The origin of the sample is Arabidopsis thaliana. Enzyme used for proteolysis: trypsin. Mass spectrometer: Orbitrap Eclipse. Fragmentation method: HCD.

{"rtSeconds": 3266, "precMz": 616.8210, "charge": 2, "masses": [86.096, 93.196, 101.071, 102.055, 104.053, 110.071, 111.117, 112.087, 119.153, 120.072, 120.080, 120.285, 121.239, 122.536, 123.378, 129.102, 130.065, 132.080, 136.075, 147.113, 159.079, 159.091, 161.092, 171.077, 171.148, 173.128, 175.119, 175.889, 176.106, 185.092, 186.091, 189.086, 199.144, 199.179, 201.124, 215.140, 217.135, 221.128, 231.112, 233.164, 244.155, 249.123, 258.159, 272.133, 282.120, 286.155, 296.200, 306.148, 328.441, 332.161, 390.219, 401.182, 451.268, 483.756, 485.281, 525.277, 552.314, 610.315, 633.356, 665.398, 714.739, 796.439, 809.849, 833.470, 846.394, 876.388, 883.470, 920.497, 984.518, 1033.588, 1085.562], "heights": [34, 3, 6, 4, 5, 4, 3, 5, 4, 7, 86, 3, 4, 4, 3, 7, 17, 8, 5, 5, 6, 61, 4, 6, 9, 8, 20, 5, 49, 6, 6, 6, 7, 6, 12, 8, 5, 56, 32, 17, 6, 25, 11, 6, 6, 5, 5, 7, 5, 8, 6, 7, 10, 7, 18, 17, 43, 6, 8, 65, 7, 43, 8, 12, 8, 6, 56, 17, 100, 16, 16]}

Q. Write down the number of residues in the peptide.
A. It has 10 residues.

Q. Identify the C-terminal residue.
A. Arginine [R].

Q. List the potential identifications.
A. {"FTTSMITYIR": "secure"}

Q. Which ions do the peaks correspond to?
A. y(1) at 175.119 | y(3) at 451.268 | y(4) at 552.314 | y(5) at 665.398 | y(6) at 796.439 | y(7) at 883.470 | y(8) at 984.518 | y(9) at 1085.562 | b(2) at 249.123 | y(8)-H2O^2 at 483.756 | b(2)-H2O at 231.112 | b(3)-H2O at 332.161 | a(2) at 221.128 | internal-TS-CO at 161.092 | internal-TS-H2O at 171.077 | internal-TS at 189.086 | internal-IT at 215.140 | imm L/I at 86.096 | imm M at 104.053 | imm R-NH3 at 112.087 | imm F at 120.080 | imm Y at 136.075

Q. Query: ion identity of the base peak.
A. m/z 984.518 is due to y(8), that is, the last 8 residues (TSMITYIR), charge 1+.